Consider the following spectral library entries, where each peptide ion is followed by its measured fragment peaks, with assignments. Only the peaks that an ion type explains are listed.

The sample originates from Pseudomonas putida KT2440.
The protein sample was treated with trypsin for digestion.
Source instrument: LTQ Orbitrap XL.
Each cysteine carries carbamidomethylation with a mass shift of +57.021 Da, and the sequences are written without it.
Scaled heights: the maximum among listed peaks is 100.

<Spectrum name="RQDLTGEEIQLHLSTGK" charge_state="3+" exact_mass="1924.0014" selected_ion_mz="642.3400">
<mz>392.21 505.30 614.32 671.34 710.86 755.44 800.39 866.47 883.50 929.43 1042.51 1170.57 1283.66</mz>
<intensity>26 13 11 5 5 33 42 5 27 100 17 5 5</intensity>
<ion>"y4" "y5" "b5" "b6" "b12^2+" "y7" "b7" "y8-NH3" "y8" "b8" "b9" "b10" "b11"</ion>
</Spectrum>
Conf.: good

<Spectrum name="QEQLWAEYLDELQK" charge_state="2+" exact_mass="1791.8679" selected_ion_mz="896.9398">
<mz>129.10 136.08 159.09 240.10 241.08 258.11 368.16 369.14 386.17 481.24 482.22 499.25 517.29 632.33 668.30 745.41 887.93 908.48 1037.51 1108.55 1294.63 1407.72</mz>
<intensity>20 11 31 5 5 27 16 100 45 11 31 11 11 10 18 10 47 30 40 95 81 18</intensity>
<ion>"y1-H2O" "Y immonium" "W immonium" "b2-H2O" "b2-NH3" "b2" "b3-H2O" "b3-NH3" "b3" "b4-H2O" "b4-NH3" "b4" "y4" "y5" "b5-NH3" "y6" "prec-H2O^2+" "y7" "y8" "y9" "y10" "y11"</ion>
</Spectrum>
Conf.: firm